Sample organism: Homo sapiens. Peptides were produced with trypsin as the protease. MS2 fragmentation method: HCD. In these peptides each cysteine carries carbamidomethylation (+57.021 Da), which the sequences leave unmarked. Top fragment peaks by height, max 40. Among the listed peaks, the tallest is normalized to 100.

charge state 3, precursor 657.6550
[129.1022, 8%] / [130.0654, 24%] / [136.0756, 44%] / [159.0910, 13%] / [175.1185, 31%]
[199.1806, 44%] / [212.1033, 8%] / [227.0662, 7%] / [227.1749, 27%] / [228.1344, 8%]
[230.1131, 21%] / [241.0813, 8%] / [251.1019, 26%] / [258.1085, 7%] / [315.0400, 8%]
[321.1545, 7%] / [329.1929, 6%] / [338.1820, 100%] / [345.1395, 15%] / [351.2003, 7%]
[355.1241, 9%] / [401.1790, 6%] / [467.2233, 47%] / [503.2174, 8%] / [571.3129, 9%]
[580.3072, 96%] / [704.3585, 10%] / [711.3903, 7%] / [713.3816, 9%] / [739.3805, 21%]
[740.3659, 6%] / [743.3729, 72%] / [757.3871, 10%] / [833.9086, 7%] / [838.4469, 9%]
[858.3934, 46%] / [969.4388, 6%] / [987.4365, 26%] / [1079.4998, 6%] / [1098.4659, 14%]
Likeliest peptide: LLTQDWVQEN[+0.9840]YLEYR [firm, 99%]
Formula: C90H131N21O29
Calculated mass: 1969.9422 Da
Precursor error: +0.5 ppm
Matched intensity: 81%
Bond coverage: 10 of 14
Measured neutral mass: 1969.943 Da
Residues the ladder does not order: T3-D5, V7-Q8
Assigned peaks: immonium Y (136.0756), immonium W (159.0910), y1 (175.1185), a2 (199.1806), TQ-H2O internal (212.1033), b2 (227.1749), VQ internal (228.1344), TQ internal (230.1131), QE internal (258.1085), y2-NH3 (321.1545), y2 (338.1820), TQD internal (345.1395), DWV internal (401.1790), y3 (467.2233), b5 (571.3129), y4 (580.3072), b6-H2O (739.3805), b6-NH3 (740.3659), y5 (743.3729), b6 (757.3871), b7-H2O (838.4469), y6 (858.3934), y7 (987.4365), y8-NH3 (1098.4659)